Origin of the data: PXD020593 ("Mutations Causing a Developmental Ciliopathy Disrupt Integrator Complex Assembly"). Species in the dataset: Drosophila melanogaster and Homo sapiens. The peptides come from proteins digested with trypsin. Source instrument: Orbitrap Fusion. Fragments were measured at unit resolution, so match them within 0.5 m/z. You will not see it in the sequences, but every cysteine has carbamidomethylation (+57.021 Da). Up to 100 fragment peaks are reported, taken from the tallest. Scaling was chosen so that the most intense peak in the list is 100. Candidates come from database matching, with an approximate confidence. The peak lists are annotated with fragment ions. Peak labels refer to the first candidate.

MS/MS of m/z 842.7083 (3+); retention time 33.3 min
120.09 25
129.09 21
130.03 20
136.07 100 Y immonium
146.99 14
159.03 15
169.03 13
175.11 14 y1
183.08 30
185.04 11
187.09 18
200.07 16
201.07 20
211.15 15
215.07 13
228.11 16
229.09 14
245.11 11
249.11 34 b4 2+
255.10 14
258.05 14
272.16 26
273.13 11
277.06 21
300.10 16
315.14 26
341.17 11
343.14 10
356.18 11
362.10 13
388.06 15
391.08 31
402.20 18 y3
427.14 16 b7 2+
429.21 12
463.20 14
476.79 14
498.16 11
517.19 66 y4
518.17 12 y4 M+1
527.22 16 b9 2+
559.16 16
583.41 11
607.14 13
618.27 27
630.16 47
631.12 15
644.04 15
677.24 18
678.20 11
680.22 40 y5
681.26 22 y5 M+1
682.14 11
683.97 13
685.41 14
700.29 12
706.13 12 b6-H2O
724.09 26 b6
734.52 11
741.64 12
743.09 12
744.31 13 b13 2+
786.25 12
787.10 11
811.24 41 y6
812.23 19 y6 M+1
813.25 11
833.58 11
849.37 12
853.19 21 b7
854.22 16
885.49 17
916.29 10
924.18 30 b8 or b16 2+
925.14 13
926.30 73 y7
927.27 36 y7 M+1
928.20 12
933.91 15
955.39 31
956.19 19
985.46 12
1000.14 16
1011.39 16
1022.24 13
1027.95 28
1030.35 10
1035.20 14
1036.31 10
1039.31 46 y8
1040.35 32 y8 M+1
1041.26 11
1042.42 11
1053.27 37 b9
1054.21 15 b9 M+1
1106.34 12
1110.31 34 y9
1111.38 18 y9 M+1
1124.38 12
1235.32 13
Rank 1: EHDDQVEAELSYALDMYDLNR
Conf.: secure
Other possibilities: n/a
Mods: none
Chemical formula: C107H160N28O41S
Theoretical neutral mass: 2525.1016 Da
Precursor mass error: +0.6 ppm
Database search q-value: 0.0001
Protein match: Eukaryotic translation initiation factor 3 subunit F-1 (eIF3f1, Q9VN50)
Species: Drosophila melanogaster
Residues the ladder does not order: E1-D4, Q5-V6, A8-E9, L10-Y12, L19-N20